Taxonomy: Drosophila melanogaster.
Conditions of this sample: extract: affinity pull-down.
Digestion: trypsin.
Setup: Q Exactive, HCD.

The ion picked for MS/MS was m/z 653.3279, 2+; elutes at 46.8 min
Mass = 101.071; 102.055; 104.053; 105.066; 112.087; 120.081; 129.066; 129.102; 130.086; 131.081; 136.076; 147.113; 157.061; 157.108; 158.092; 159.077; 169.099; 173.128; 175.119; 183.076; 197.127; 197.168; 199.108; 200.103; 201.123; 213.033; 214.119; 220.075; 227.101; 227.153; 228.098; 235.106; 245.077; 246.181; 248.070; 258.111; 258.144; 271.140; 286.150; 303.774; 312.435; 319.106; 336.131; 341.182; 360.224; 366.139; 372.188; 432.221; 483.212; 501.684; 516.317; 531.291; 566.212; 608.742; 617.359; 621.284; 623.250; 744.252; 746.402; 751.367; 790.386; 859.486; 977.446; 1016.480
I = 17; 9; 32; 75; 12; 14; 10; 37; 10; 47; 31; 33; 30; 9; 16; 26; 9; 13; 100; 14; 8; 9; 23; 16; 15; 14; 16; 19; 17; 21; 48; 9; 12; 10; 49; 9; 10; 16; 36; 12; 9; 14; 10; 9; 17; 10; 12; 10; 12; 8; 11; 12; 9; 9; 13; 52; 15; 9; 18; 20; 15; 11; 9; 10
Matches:
* SC[+57.0215]AQLETGVNVK (99%)
Elemental formula: C53H92N16O20S; Precursor mass error: +1.4 ppm; Order not fixed by the main ion series: S1-C2, G8-V9
Explained peaks: 101.071 Q immonium; 102.055 E immonium; 129.102 y1-H2O; 130.086 y1-NH3; 147.113 y1; 220.075 a2; 246.181 y2; 248.070 b2; 319.106 b3; 360.224 y3; 516.317 y5; 617.359 y6; 746.402 y7; 859.486 y8